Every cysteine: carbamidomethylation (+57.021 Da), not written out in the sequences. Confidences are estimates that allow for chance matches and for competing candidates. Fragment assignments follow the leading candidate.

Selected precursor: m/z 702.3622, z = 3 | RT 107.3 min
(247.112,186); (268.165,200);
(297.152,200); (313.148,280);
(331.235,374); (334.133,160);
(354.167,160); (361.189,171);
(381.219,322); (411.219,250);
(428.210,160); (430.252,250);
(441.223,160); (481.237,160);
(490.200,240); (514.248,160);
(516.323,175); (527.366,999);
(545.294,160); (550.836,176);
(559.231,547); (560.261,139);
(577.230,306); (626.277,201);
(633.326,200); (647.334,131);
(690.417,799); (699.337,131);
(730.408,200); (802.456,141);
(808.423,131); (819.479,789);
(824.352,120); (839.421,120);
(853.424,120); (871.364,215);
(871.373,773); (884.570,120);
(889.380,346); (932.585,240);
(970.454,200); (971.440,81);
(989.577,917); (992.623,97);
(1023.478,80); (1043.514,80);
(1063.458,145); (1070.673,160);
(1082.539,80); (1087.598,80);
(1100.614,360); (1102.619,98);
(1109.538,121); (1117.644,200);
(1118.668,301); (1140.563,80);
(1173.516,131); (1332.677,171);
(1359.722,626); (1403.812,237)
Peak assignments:
989.577	y9
690.417	y6
331.235	y3
1100.614	y10-NH3
889.380	b9
577.230	b5
490.200	b4
871.364	b9-H2O
268.165	int. PVA
1117.644	y10
247.112	b2
808.423	y16²⁺
1173.516	b12
Best candidate: M(+15.99)VNESPAGSVQGIEYPVAIK 90%
Modified residues: oxidation on M1
Elemental formula: C92H149N23O31S
Monoisotopic mass: 2104.0511 Da
Intensity explained: 29%
Bond coverage: 9 of 19
From protein: L-2-hydroxyglutarate dehydrogenase, mitochondrial (XELAEV_18039619mg, A0A974C7W8)
Position in protein: 215-234
Taxon: Xenopus laevis
Neutral mass: 2104.065 Da
Residues the ladder does not order: M1-V2, N3-E4, P6-S9, I13-E14, Y15-V17, A18-K20

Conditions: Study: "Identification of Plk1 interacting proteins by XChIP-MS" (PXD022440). Sample source (organism): Xenopus laevis. Sample conditions: material: chromatin immunoprecipitate from sperm nuclei replicated in egg extract; extract: formaldehyde cross-linked chromatin immunoprecipitation, in-gel tryptic digest. The digest was prepared with trypsin. Spectrometer: TripleTOF 4600.